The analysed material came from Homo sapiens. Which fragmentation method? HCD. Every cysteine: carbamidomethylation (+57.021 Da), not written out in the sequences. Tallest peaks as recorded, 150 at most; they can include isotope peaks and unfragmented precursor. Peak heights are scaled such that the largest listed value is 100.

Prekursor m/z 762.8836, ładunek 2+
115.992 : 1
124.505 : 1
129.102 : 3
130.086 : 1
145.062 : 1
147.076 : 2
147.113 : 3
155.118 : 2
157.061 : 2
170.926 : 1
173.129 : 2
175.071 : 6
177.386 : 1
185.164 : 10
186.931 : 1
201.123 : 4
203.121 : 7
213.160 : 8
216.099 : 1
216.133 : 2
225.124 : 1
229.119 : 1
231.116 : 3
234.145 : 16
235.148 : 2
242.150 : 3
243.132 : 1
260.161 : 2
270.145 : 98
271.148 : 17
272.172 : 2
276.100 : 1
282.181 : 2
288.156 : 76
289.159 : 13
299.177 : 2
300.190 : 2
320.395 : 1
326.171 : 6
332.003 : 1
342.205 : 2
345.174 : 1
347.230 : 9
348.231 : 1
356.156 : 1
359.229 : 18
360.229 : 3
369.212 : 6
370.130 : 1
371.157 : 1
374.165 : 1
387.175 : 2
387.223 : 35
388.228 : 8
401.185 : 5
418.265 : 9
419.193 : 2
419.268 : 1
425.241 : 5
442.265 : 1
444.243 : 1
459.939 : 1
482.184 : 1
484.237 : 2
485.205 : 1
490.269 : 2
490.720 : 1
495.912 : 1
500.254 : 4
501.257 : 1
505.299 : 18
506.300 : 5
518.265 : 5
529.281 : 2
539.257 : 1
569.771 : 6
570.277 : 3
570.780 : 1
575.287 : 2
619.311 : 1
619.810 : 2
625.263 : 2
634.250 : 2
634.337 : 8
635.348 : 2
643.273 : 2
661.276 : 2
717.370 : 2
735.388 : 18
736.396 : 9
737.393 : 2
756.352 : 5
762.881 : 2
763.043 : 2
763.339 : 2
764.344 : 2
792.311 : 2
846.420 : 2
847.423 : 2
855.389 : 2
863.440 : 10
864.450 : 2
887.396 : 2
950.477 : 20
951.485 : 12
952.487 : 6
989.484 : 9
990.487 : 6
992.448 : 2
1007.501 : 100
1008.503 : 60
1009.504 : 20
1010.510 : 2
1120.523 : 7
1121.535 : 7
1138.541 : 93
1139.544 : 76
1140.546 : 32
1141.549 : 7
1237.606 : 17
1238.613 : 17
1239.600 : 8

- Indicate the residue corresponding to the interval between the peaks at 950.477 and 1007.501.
  A gap of 57.024 fits glycine (G), residue mass 57.021.

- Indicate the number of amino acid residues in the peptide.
  The peptide is 15 residues long.

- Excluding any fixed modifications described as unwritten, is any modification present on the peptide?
  Negative.

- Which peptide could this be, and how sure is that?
  SSLVMGSQTESALSK (secure)

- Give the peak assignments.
  y1 147.113; y2 234.145; y3 347.230; y4 418.265; y5 505.299; y6 634.337; y7 735.388; y8 863.440; y9 950.477; y10 1007.501; y11 1138.541; y11²⁺ 569.771; y12 1237.606; y12²⁺ 619.311; b2 175.071; b3 288.156; b4 387.223; b5 518.265; b6 575.287; y1-H2O 129.102; y1-NH3 130.086; y2-H2O 216.133; y8-NH3 846.420; y10-H2O 989.484; y11-H2O 1120.523; b2-H2O 157.061; b3-H2O 270.145; b4-H2O 369.212; b5-H2O 500.254; a2 147.076; a3 260.161; a4 359.229; a5 490.269; parent²⁺ 762.881; int GS 145.062; int SL-CO 173.129; int LV-CO 185.164; int SL 201.123; int VM-CO 203.121; int LV 213.160; int SQ 216.099; int VM 231.116; int MGS 276.100; int SLV-H2O 282.181; int SLV 300.190; int GSQT 374.165; y2 M+1 235.148; b3-H2O M+1 271.148; b3 M+1 289.159; y3 M+1 348.231; a4 M+1 360.229; b4 M+1 388.228; y4 M+1 419.268; b5-H2O M+1 501.257; y5 M+1 506.300; y11²⁺ M+1 570.277; y11²⁺ M+2 570.780; y12²⁺ M+1 619.810; y7 M+1 736.396; y7 M+2 737.393; y8-NH3 M+1 847.423; y8 M+1 864.450; y9 M+1 951.485; y9 M+2 952.487; y10-H2O M+1 990.487; y10 M+1 1008.503; y10 M+2 1009.504; y10 M+3 1010.510; y11-H2O M+1 1121.535; y11 M+1 1139.544; y11 M+2 1140.546; y11 M+3 1141.549; y12 M+1 1238.613

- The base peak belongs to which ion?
  At m/z 1007.501 the ion is y10, which denotes the last 10 residues (GSQTESALSK), charge 1+.

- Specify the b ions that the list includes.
  b2, b3, b4, b5 and b6.

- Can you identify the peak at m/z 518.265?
  That's b5 at m/z 518.265, in other words the first 5 residues (SSLVM), charge 1+.